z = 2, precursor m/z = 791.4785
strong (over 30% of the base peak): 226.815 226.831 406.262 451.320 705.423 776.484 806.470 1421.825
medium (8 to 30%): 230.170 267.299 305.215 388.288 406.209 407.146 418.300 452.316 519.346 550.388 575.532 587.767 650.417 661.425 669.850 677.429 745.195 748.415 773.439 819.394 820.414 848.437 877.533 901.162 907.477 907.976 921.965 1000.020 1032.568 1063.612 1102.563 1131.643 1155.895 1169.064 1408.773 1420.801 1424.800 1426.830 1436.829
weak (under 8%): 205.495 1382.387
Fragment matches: 451.320 = y1; 550.388 = y2; 776.484 = y4; 877.533 = y5; 1063.612 = y6; 406.262 = b1; 519.346 = b2; 705.423 = b3; 806.470 = b4; 1032.568 = b6; 1131.643 = b7; 661.425 = y3-H2O; 677.429 = a3; 305.215 = whole tag
Candidate: (tmtpro)-TLWTPEVK(tmtpro) 99%
Modified residues: a TMTpro tag on the N-terminus and a TMTpro tag on K8
Bond coverage: 6 of 7
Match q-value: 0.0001

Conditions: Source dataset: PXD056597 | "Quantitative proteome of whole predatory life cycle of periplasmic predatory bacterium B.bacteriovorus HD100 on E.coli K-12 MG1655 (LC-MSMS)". Origin (species): Bdellovibrio bacteriovorus HD100. Sample conditions: strain: HD100 and K-12 MG1655; material: cell pellet; genotype: wild type; medium: Ca/HEPES buffer. enzyme=trypsin. Instrument: Orbitrap Fusion Lumos.